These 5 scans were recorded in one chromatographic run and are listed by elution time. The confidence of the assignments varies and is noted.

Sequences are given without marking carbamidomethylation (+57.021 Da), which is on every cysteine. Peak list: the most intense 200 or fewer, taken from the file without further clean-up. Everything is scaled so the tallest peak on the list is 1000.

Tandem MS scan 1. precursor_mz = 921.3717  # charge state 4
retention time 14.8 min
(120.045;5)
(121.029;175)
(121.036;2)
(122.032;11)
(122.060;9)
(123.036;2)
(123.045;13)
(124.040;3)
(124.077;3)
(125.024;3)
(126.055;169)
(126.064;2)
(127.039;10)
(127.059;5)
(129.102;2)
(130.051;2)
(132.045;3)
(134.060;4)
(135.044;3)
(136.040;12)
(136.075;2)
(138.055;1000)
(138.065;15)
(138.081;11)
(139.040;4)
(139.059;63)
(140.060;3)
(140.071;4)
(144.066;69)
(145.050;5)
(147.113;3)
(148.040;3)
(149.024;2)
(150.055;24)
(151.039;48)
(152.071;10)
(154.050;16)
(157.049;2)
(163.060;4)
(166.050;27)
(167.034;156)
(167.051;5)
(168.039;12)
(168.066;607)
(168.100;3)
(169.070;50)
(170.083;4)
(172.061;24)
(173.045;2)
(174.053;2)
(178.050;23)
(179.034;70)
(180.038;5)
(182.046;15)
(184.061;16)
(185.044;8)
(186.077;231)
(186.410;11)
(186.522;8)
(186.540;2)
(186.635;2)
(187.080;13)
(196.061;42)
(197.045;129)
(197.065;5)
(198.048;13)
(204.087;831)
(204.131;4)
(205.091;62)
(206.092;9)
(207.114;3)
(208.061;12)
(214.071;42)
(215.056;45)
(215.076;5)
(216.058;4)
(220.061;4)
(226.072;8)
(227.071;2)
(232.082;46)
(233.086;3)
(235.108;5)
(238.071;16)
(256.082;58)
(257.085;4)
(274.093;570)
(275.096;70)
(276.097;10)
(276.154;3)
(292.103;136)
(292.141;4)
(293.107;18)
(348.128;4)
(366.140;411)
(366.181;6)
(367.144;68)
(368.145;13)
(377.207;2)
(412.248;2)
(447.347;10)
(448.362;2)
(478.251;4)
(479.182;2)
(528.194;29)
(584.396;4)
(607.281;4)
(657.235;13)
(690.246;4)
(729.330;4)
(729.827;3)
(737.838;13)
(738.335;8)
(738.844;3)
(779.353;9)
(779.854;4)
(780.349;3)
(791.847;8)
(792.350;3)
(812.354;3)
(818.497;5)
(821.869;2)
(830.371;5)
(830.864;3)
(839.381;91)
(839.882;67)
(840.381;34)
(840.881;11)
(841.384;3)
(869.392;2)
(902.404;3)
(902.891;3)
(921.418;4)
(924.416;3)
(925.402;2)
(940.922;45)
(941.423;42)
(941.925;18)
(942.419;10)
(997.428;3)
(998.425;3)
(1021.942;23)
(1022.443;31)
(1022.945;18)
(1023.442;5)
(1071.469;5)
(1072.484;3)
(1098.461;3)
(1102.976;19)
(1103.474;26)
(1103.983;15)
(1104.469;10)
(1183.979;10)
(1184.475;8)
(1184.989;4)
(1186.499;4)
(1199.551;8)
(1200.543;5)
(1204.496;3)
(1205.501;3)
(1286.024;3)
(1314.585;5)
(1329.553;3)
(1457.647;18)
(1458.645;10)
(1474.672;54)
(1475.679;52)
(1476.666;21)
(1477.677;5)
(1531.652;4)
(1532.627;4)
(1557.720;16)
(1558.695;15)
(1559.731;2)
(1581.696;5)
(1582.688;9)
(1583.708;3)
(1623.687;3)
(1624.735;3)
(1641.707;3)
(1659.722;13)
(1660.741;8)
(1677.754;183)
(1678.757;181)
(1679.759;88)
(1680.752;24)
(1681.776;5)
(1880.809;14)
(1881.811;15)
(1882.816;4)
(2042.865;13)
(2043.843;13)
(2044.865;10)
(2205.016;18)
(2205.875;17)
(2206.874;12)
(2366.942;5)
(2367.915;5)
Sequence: unidentified
Measured neutral mass: 3681.458 Da

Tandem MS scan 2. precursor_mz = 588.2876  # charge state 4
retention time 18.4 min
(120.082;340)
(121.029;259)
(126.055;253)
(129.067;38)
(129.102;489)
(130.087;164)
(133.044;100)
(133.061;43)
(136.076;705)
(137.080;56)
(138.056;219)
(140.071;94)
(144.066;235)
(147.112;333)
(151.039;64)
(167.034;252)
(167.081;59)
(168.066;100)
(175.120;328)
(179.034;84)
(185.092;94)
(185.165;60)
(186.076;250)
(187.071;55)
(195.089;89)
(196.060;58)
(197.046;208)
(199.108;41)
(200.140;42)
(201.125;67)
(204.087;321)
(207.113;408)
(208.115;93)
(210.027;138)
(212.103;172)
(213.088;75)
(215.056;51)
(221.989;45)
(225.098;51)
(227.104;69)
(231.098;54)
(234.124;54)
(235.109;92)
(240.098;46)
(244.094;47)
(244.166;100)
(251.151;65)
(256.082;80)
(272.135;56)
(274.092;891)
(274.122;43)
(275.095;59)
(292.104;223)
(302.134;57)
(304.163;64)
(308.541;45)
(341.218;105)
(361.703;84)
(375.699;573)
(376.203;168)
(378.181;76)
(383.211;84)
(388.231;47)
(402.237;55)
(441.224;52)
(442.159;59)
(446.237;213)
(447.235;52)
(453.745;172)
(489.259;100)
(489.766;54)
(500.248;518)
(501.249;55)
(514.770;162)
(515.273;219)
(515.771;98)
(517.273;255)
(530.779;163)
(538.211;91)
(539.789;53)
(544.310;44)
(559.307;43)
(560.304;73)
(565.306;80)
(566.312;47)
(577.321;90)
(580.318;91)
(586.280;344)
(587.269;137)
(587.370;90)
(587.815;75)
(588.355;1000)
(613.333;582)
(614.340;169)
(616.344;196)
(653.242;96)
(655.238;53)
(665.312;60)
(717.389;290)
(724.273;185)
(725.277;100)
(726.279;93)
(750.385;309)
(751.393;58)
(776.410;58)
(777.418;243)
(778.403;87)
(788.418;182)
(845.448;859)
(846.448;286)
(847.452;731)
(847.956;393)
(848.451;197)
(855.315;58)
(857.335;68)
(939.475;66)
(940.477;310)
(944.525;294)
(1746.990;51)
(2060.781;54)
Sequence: RVEDLHVGATVAPSSR and O-linked sugar of composition HexNAc1Hex1NeuAc1 (+656.228 Da), position not fixed by the fragments (prob. 90%)
Measured neutral mass: 2349.121 Da
Peak annotations: 129.067 (internal GA); 138.056 (HexNAc fragment); 144.066 (HexNAc fragment); 167.081 (internal PS-H2O); 168.066 (HexNAc-2H2O); 175.120 (y1+); 185.092 (internal PS); 186.076 (HexNAc-H2O); 201.125 (internal TV); 204.087 (HexNAc); 251.151 (internal LH); 274.092 (NeuAc-H2O); 275.095 (NeuAc-H2O isotope); 292.104 (NeuAc); 375.699 (b6++); 376.203 (b6++ isotope); 446.237 (y4+); 453.745 (b8++); 489.259 (b9++); 500.248 (b4+); 501.249 (b4+ isotope); 517.273 (y5+); 530.779 (b10-H2O++); 539.789 (b10++); 565.306 (Y0+++); 580.318 (b11-H2O++); 613.333 (b5+); 614.340 (b5+ isotope); 616.344 (y6+); 717.389 (y7+); 750.385 (b6+); 751.393 (b6+ isotope); 788.418 (y8+); 845.448 (y9+); 846.448 (y9+ isotope); 847.452 (Y0++); 847.956 (Y0++ isotope); 848.451 (Y0++ 2nd isotope); 944.525 (y10+)

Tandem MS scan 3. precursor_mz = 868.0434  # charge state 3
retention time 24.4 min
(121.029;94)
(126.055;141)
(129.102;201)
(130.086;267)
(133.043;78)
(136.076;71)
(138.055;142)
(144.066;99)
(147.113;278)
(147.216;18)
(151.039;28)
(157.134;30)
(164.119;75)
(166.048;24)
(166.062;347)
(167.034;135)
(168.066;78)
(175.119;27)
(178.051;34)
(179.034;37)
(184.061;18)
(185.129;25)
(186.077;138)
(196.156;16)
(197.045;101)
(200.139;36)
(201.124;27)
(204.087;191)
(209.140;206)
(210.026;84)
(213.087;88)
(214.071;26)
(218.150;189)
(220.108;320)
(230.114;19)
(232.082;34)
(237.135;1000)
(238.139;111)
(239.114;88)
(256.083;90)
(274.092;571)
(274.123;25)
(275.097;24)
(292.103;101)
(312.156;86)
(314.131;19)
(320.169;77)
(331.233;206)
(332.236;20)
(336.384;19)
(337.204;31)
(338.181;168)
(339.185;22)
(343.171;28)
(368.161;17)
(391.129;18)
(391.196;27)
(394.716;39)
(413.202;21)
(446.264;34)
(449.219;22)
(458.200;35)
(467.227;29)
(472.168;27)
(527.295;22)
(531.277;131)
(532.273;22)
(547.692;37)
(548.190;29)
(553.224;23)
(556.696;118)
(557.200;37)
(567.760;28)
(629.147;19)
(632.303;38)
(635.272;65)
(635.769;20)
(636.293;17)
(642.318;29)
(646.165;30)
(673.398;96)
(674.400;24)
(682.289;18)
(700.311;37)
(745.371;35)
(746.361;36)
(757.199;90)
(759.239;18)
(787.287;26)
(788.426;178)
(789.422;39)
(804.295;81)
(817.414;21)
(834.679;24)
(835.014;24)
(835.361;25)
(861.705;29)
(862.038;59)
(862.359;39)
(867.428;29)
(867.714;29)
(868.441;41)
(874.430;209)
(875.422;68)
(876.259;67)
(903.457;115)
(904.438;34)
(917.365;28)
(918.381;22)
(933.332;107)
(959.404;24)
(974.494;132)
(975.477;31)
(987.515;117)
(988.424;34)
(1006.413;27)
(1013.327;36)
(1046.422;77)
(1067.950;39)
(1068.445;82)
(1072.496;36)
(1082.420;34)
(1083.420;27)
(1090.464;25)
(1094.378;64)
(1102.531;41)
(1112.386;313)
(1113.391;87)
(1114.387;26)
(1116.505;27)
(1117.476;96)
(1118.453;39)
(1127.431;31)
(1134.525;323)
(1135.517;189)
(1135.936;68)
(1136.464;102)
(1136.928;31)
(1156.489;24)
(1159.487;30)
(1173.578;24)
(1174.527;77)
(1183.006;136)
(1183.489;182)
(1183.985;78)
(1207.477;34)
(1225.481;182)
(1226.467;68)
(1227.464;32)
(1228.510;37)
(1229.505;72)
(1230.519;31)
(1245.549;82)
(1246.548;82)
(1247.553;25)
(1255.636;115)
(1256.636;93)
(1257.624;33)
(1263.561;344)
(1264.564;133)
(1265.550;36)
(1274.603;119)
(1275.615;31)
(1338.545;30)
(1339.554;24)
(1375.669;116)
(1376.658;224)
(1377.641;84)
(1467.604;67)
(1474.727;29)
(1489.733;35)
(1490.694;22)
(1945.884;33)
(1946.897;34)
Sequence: DGSPDVTTADIGANTPDATK and O-linked sugar of composition HexNAc1Hex1NeuAc1 (+656.228 Da), position not fixed by the fragments (prob. 90%)
Measured neutral mass: 2601.108 Da
Peak annotations: 129.102 (y1-H2O+); 130.086 (y1-NH3+); 138.055 (HexNAc fragment); 144.066 (HexNAc fragment); 147.113 (y1+); 168.066 (HexNAc-2H2O); 186.077 (HexNAc-H2O); 204.087 (HexNAc); 274.092 (NeuAc-H2O); 275.097 (NeuAc-H2O isotope); 292.103 (NeuAc); 312.156 (internal PDV); 413.202 (internal PDVT); 531.277 (y5+); 746.361 (y7+); 874.430 (y9+); 987.515 (y10+); 1072.496 (b11+); 1102.531 (y11+); 1274.603 (y13+); 1275.615 (y13+ isotope); 1375.669 (y14+); 1945.884 (Y0+); 1946.897 (Y0+ isotope)

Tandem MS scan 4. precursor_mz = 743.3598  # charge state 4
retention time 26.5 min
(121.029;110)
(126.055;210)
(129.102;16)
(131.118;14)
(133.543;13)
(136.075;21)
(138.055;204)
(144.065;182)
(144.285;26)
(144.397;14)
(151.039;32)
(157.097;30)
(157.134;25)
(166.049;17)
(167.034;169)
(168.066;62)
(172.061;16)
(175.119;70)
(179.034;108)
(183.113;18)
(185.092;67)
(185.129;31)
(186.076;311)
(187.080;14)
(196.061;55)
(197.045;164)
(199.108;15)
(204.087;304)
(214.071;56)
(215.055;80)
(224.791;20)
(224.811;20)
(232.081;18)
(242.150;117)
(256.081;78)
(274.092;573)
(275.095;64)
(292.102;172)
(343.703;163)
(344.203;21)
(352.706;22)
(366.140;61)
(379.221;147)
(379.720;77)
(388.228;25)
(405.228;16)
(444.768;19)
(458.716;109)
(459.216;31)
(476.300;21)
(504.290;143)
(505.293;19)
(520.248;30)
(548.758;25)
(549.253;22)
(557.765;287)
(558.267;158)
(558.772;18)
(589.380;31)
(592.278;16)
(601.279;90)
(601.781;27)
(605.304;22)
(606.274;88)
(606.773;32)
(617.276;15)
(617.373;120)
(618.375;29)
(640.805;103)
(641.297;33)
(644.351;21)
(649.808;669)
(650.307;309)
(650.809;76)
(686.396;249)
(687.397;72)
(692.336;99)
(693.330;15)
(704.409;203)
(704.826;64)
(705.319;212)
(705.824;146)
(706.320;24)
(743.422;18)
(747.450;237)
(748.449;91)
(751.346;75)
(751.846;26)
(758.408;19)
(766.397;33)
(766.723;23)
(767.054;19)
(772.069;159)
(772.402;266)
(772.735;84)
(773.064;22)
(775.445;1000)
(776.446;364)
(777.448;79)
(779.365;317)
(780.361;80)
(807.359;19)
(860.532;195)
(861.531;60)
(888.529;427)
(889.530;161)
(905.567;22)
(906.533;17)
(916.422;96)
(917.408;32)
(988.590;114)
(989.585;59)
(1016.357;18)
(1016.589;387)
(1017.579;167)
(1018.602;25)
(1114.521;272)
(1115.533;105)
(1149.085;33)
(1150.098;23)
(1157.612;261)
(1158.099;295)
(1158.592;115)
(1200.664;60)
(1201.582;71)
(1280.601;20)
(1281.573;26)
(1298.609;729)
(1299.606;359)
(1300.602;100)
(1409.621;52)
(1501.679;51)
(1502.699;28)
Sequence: RTFVLSALQPSPTHSSSNTQR and O-linked sugar of composition HexNAc1Hex1NeuAc1 (+656.228 Da), position not fixed by the fragments (prob. 90%)
Measured neutral mass: 2969.410 Da
Peak annotations: 138.055 (HexNAc fragment); 144.065 (HexNAc fragment); 157.097 (internal PS-CO); 157.134 (internal AL-CO); 168.066 (HexNAc-2H2O); 175.119 (y1+); 185.092 (internal PS); 185.129 (internal AL); 186.076 (HexNAc-H2O); 187.080 (HexNAc-H2O isotope); 199.108 (internal PT); 204.087 (HexNAc); 242.150 (internal LQ); 274.092 (NeuAc-H2O); 275.095 (NeuAc-H2O isotope); 292.102 (NeuAc); 343.703 (b6-H2O++); 344.203 (b6-H2O++ isotope); 352.706 (b6++); 366.140 (HexHexNAc); 379.221 (b7-H2O++); 379.720 (b7-H2O++ isotope); 388.228 (b7++); 405.228 (b3+); 444.768 (b8++); 458.716 (y8++); 459.216 (y8++ isotope); 476.300 (a4+); 504.290 (b4+); 505.293 (b4+ isotope); 520.248 (internal PSPTH); 548.758 (y10-H2O++); 557.765 (y10++); 558.267 (y10++ isotope); 558.772 (y10++ 2nd isotope); 589.380 (a5+); 592.278 (y11-H2O++); 601.279 (y11++); 601.781 (y11++ isotope); 605.304 (y5+); 617.373 (b5+); 618.375 (b5+ isotope); 640.805 (y12-H2O++); 641.297 (y12-NH3++); 649.808 (y12++); 650.307 (y12++ isotope); 650.809 (y12++ 2nd isotope); 686.396 (b6-H2O+); 687.397 (b6-H2O+ isotope); 692.336 (y6+); 704.409 (b6+); 704.826 (y13-H2O++); 705.319 (y13-NH3++); 705.824 (y13-NH3++ isotope); 706.320 (y13-NH3++ 2nd isotope); 747.450 (a7+); 748.449 (a7+ isotope); 772.069 (Y0+++); 772.402 (Y0+++ isotope); 772.735 (Y0+++ 2nd isotope); 773.064 (Y0+++ 3rd isotope); 775.445 (b7+); 776.446 (b7+ isotope); 777.448 (b7+ 2nd isotope); 779.365 (y7+); 860.532 (a8+); 861.531 (a8+ isotope); 888.529 (b8+); 889.530 (b8+ isotope); 916.422 (y8+); 988.590 (a9+); 1016.589 (b9+); 1114.521 (y10+); 1115.533 (y10+ isotope); 1200.664 (b11+); 1280.601 (y12-H2O+); 1281.573 (y12-NH3+); 1298.609 (y12+); 1299.606 (y12+ isotope); 1300.602 (y12+ 2nd isotope)

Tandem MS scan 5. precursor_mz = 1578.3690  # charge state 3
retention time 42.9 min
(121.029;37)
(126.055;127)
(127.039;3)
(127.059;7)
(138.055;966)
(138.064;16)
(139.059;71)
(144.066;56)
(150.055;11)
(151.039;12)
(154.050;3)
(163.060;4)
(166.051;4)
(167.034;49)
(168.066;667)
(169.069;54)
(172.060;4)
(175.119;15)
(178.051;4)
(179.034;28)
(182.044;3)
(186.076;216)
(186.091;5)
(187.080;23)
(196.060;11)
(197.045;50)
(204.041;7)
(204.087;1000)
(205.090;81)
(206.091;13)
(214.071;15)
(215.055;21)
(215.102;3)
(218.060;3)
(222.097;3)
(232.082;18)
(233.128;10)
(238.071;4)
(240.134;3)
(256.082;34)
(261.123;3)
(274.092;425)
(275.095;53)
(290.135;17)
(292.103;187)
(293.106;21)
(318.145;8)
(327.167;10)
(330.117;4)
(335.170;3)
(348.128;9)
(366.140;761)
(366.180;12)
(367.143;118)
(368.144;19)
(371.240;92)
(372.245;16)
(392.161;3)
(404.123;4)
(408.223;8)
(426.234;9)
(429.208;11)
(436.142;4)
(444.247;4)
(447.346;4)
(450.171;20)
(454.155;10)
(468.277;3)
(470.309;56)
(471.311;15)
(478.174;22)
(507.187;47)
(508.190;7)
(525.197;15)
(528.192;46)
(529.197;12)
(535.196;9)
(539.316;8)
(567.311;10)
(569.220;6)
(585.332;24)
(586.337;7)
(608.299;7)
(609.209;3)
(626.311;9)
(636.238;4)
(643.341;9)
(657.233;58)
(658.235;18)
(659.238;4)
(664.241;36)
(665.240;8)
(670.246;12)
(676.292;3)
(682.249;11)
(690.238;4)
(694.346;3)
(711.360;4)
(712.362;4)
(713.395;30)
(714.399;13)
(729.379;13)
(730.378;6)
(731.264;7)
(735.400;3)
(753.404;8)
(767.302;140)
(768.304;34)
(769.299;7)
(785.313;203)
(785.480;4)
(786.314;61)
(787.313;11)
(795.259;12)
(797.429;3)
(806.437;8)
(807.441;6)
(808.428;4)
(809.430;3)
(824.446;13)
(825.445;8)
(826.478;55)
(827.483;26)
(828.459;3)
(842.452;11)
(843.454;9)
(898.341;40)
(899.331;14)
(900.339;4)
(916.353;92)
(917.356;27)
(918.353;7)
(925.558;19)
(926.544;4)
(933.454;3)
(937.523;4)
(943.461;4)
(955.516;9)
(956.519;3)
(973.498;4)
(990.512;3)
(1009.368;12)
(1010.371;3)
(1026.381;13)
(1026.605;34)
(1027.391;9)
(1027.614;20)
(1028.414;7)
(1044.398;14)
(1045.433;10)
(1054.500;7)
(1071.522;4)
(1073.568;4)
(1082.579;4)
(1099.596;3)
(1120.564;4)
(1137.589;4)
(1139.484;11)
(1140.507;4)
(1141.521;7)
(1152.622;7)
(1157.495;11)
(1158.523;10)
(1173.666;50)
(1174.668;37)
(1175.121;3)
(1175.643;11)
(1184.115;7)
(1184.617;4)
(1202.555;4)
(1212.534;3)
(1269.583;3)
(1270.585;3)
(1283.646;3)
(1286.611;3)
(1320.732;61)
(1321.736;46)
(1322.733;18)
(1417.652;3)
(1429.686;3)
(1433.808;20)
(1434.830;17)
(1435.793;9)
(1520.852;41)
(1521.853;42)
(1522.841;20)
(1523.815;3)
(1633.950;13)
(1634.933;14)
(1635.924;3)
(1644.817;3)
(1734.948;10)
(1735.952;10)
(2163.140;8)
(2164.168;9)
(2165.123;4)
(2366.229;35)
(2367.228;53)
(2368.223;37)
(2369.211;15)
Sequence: unassigned
Measured neutral mass: 4732.085 Da

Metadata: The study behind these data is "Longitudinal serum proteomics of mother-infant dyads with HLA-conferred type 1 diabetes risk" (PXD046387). The specimen is from Homo sapiens. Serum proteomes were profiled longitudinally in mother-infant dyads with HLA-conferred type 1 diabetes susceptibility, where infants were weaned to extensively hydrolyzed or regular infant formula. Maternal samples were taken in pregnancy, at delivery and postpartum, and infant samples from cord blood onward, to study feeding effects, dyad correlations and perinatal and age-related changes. Serum diluted in 8 M urea, reduced (DTT), alkylated (IAA), trypsin digested, SepPak desalted; 500 ng on EASY-nLC 1200 with 40 cm C18 column, Q Exactive HF, data-dependent top-15 HCD. Sample details: material: serum; clinical group: HLA-conferred type 1 diabetes risk. Protease: trypsin. Acquisition details: instrument Q Exactive HF, fragmentation HCD.